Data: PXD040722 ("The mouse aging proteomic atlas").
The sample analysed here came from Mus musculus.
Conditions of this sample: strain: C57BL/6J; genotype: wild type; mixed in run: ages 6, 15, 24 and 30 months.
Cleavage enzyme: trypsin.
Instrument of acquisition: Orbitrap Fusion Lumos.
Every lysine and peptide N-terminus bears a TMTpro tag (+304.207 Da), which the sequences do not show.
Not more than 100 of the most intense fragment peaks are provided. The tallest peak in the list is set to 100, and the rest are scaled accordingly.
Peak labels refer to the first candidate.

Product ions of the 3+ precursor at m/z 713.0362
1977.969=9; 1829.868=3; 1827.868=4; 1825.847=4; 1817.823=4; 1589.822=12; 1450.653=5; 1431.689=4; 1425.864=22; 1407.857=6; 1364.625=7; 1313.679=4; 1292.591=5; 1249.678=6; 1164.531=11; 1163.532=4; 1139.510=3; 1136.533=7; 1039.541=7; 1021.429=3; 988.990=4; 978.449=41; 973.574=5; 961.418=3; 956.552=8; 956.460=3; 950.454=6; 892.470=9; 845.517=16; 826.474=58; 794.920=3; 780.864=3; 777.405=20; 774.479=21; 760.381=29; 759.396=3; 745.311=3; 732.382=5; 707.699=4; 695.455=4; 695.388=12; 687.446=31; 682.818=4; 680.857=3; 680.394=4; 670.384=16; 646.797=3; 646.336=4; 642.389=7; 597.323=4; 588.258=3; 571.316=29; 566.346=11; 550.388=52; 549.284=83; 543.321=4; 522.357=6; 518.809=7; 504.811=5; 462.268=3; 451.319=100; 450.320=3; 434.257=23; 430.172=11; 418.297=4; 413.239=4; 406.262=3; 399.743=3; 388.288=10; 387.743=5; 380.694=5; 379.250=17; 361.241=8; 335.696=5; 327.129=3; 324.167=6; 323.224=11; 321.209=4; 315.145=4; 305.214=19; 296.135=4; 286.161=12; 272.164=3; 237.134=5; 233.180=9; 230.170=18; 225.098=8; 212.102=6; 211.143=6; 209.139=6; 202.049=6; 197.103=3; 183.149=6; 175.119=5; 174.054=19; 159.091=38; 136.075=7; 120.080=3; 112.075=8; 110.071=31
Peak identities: y1 +K = 451.32, y2 +V = 550.39, y3 +H = 687.45, y4 +S = 774.48, y4(2+) = 387.74, y5 +A = 845.52, y6 +Q = 973.57, y10(2+) = 794.92, b1 +E = 434.26, b2 +D = 549.28, b3 +P = 646.34, b4 +N = 760.38, b5 +W[+31.9898] = 978.45, b6 +W = 1164.53, b7 +Q = 1292.59, b9 +AS = 1450.65, y6-NH3 = 956.55, y8-NH3(2+) = 680.86, b5-NH3 = 961.42, a1 = 406.26, a4 = 732.38, a5 = 950.45, a6 = 1136.53, int SH-CO = 197.10, int HV-CO = 209.14, int PN = 212.10, int SH = 225.10, int HV = 237.13, int ASH = 296.14, int WQ = 315.15, int SHV = 324.17, int DPN = 327.13, int PNW[+31.9898] = 430.17, Imm-H = 110.07, Imm-W = 159.09, intact tag = 305.21
Best hit: EDPNW[+31.9898]WQASHVK
Confidence: 90%
Next best: none
Modified residues: dioxidation on W5 | Calculated mass: 2136.0885 Da | Error: -0.8 ppm | Matched intensity: 55% | Bonds covered: 11 of 11 | From protein: Protein PALS2 (Pals2, Q9JLB0) | Observed mass: 2136.087 Da | Residues whose order the peaks leave open: none